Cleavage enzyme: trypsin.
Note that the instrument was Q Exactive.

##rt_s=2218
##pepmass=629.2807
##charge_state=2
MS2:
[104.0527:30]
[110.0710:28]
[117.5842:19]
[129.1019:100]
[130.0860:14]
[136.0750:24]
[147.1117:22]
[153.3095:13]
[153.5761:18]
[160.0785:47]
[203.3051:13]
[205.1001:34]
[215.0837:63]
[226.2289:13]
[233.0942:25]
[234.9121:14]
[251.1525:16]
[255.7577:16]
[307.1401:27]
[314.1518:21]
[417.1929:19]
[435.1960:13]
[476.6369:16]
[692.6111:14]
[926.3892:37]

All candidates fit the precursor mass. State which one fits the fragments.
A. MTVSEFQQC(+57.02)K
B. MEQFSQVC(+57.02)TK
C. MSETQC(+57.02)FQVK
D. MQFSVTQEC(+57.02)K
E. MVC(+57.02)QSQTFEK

Best fit: A
Matching the b and y ions to the spectrum gives 5 for A, 1 for B, 1 for C, 2 for D and 1 for E.

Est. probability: 0.99
Peak identities: [(104.05, "M immonium"), (129.10, "y1-H2O"), (130.09, "y1-NH3"), (147.11, "y1"), (205.10, "a2"), (215.08, "b2-H2O"), (233.09, "b2"), (307.14, "y2"), (314.15, "b3-H2O"), (417.19, "int(TVSE)"), (435.20, "y3"), (926.39, "y7")]